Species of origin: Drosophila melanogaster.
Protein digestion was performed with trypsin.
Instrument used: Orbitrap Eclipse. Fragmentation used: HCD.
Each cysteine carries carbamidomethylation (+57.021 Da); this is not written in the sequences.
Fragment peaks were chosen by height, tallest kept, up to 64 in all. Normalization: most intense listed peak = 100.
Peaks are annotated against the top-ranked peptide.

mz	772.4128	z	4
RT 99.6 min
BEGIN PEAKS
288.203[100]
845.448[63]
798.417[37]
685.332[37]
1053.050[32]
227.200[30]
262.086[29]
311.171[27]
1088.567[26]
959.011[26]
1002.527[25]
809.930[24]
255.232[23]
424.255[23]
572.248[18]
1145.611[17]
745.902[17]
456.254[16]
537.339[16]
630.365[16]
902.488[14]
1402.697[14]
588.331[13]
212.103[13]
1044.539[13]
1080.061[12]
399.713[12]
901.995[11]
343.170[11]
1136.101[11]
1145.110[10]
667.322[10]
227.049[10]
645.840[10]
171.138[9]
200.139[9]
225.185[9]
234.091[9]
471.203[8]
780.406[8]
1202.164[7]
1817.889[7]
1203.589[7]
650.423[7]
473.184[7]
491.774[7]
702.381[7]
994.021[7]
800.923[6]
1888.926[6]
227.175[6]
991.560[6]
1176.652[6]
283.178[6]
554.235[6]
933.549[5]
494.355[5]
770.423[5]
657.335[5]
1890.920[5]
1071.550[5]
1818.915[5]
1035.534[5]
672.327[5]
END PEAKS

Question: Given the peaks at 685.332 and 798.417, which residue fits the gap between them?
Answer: The observed gap, 113.085, agrees with the residue mass of leucine or isoleucine (L/I), 113.084.

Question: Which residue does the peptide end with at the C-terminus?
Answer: R, arginine.

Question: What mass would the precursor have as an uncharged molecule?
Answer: Take the m/z, subtract 1.00728, multiply what remains by 4, and you get 3085.622 Da.

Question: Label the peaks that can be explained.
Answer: y2 +IR = 288.203, y5 +RAD = 630.365, y10²⁺ = 588.331, y11²⁺ +D = 645.840, y12²⁺ +I = 702.381, y13²⁺ +S = 745.902, y14²⁺ +Q = 809.930, y15²⁺ +A = 845.448, y16²⁺ +L = 901.995, y17²⁺ +N = 959.011, y18²⁺ +S = 1002.527, y19²⁺ +T = 1053.050, y20²⁺ +A = 1088.567, y21²⁺ +L = 1145.110, b2 +TC = 262.086, b4 +PN = 473.184, b5 +V = 572.248, b6 +L = 685.332, b7 +I = 798.417, y4-H2O = 456.254, y14-H2O²⁺ = 800.923, y18-NH3²⁺ = 994.021, y20-NH3²⁺ = 1080.061, y21-H2O²⁺ = 1136.101, b5-H2O = 554.235, b6-H2O = 667.322, b7-H2O = 780.406, a2 = 234.091, a6 = 657.335, a7 = 770.423, PN internal = 212.103, LI internal = 227.175, PNV internal = 311.171, DRA internal = 343.170, PNVL internal = 424.255, CPNV internal = 471.203, PNVLI internal = 537.339, PNVLIL internal = 650.423, y16²⁺ 13C = 902.488, y21²⁺ 13C = 1145.611

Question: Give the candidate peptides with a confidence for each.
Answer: TCPNVLILATSNLAQSIDLAFVDRADIR
Probability correct: 99%

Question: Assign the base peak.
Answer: For m/z 288.203, the assignment is y2: the last 2 residues (IR), charge 1+.

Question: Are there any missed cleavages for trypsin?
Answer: The chain stayed uncut after R24, which makes 1.

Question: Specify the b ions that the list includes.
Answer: b2, b4, b5, b6 and b7.

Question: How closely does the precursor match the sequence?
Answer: The expected m/z is 772.4130, making the error -0.3 ppm.